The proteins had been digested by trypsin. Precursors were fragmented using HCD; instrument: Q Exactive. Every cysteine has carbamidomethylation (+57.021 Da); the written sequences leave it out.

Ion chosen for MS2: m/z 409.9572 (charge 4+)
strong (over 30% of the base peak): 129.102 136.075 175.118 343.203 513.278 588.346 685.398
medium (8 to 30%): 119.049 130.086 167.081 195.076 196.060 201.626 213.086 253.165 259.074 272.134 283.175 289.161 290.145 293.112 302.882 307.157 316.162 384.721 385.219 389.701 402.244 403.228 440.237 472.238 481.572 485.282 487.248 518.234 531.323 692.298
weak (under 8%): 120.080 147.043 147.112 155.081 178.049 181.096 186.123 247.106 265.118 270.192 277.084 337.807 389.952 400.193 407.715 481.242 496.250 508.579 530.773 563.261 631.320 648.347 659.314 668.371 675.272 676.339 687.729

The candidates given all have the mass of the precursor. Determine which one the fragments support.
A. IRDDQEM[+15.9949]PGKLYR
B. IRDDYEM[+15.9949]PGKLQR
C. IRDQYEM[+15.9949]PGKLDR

C, peptide IRDQYEM[+15.9949]PGKLDR. The b and y ions that match come to 4 for A, 4 for B and 13 for C.

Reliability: high, 99%
Matched peaks: 175.118 -> y(1), 290.145 -> y(2), 403.228 -> y(3), 531.323 -> y(4), 588.346 -> y(5), 685.398 -> y(6), 343.203 -> y(6)^2, 481.242 -> y(8)^2, 508.579 -> y(12)^3, 270.192 -> b(2), 385.219 -> b(3), 513.278 -> b(4), 676.339 -> b(5), 272.134 -> y(2)-H2O, 668.371 -> y(6)-NH3, 407.715 -> y(7)-H2O^2, 472.238 -> y(8)-H2O^2, 253.165 -> b(2)-NH3, 496.250 -> b(4)-NH3, 659.314 -> b(5)-NH3, 485.282 -> a(4), 648.347 -> a(5), 155.081 -> int(PG), 186.123 -> int(GK), 259.074 -> int(EM[+15.9949]-H2O), 265.118 -> int(YE-CO), 277.084 -> int(EM[+15.9949]), 283.175 -> int(PGK), 293.112 -> int(YE), 400.193 -> int(RDQ), 136.075 -> immonium Y